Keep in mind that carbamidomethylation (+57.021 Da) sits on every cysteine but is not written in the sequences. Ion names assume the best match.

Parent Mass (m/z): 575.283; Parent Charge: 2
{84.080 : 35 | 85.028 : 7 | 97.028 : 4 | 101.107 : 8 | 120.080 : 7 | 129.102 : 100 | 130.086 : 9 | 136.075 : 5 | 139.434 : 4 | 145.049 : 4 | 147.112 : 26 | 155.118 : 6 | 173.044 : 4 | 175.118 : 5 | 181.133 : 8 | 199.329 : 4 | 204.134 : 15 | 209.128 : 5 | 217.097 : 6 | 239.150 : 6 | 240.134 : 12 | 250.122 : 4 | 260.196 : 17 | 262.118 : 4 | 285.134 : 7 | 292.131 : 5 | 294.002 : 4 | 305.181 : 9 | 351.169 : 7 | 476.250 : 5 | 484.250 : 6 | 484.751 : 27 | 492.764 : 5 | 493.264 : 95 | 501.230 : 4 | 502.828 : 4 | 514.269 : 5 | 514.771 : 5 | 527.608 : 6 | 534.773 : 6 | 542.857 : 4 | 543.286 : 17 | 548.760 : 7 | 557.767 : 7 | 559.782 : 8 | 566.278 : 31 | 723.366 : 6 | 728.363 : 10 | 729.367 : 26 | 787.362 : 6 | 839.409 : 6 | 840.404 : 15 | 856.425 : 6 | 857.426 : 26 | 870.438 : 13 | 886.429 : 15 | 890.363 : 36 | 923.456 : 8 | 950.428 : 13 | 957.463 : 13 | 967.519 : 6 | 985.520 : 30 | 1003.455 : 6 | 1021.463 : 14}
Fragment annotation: {"129.10": "y1-H2O", "84.08": "imm(K-NH3)", "566.28": "parent-H2O++", "147.11": "y1", "543.29": "parent-CH4SO++", "204.13": "y2", "886.43": "y8-CH4SO", "1021.46": "y9", "957.46": "y9-CH4SO", "950.43": "y8", "305.18": "y3", "130.09": "y1-NH3", "101.11": "a1", "787.36": "y7", "1003.46": "b9", "723.37": "y7-CH4SO", "136.08": "imm(Y)"}
Possible peptides:
  KAYAM(ox)TYTGK (99%)
Bond coverage: 6 of 9
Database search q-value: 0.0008
Precursor neutral mass: 1148.551 Da

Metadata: Sampled organism(s): Prevotella intermedia ATCC 25611 = DSM 20706. Conditions of this sample: strain: ATCC 25611. Proteolytic enzyme: trypsin. The instrument in this experiment was Orbitrap Fusion Lumos.